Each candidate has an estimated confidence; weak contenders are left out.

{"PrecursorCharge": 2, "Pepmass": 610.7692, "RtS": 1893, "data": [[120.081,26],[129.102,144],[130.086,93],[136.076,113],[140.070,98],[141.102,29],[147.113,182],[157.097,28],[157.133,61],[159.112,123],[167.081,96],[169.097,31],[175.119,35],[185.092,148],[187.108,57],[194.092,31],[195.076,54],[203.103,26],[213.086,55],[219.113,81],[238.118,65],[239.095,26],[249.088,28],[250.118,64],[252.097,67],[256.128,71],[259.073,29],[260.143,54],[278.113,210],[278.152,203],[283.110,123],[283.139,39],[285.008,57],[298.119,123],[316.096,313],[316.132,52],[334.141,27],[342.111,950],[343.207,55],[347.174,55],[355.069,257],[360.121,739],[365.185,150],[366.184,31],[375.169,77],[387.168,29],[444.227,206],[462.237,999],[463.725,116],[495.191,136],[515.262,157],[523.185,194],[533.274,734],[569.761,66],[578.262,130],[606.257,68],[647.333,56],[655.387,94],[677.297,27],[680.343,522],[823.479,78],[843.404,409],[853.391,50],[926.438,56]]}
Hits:
- ETM(+15.99)YFAPSMK, probability 99%
Calculated mass: 1219.5253 Da; Error: -1.2 ppm; Bonds covered: 7 of 9; Organism: Homo sapiens; Measured neutral mass: 1219.524 Da
Explained peaks: 120.081 = imm F; 129.102 = y1-H2O; 130.086 = y1-NH3; 136.076 = imm Y; 141.102 = int(AP-CO); 147.113 = y1; 157.097 = int(PS-CO); 167.081 = int(PS-H2O); 169.097 = int(AP); 185.092 = int(PS); 203.103 = a2; 213.086 = b2-H2O; 219.113 = int(FA); 238.118 = int(APS-H2O); 249.088 = int(TM(+15.99)); 256.128 = int(APS); 260.143 = y2-H2O; 278.152 = y2; 298.119 = int(PSM-H2O); 316.132 = int(PSM); 347.174 = y3-H2O; 360.121 = b3-H2O; 365.185 = y3; 387.168 = int(APSM); 444.227 = y4-H2O; 462.237 = y4; 515.262 = y5-H2O; 523.185 = b4-H2O; 533.274 = y5; 680.343 = y6; 843.404 = y7; 926.438 = y8-CH4SO

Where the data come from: This sample is of Homo sapiens origin. The digesting enzyme was trypsin. The technique used to fragment the peptides was HCD.